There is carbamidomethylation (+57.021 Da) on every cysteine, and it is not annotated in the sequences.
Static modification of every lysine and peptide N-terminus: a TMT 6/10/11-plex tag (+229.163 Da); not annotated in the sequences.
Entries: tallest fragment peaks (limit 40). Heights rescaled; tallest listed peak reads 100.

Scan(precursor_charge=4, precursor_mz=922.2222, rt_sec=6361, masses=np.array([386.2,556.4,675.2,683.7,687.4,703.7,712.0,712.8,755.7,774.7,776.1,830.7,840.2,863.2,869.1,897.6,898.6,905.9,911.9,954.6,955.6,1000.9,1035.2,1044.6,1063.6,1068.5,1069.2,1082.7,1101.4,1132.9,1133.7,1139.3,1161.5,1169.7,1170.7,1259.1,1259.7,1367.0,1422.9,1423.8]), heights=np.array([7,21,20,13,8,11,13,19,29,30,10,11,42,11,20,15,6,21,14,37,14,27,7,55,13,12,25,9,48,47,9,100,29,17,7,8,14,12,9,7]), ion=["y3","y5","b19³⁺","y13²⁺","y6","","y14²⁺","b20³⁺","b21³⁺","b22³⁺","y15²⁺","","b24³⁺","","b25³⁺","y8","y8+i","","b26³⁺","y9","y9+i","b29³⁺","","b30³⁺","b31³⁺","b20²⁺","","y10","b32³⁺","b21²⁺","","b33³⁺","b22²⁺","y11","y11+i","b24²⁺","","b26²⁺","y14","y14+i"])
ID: GM(+15.99)QGPPHPHGIQGGPGSQGIQGPVSQGPLMGLNPR
Confidence in the match: good, 90%
Modifications: oxidation on M2; Explained intensity: 87%; Cleavages seen: 13 of 34; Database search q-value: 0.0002; Taxon: Homo sapiens

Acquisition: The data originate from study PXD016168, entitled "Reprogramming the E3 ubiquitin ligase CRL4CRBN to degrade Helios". The specimen is from Homo sapiens. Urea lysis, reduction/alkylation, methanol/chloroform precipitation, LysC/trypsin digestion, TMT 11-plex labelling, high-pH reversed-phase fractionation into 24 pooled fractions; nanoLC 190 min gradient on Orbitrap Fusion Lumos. Conditions of this sample: run type: fraction series; strain: Jurkat; material: cells; health: T-cell acute lymphoblastic leukemia cell line; time: 4 hours; tmt channels: vehicle (DMSO) x3, ALV1 1 µM, ALV2 1 µM; fraction: 20. Enzymatic digestion was performed using trypsin. Spectra were acquired by CID fragmentation; the instrument was Orbitrap Fusion Lumos. MS2 resolution: low (0.5 m/z tolerance).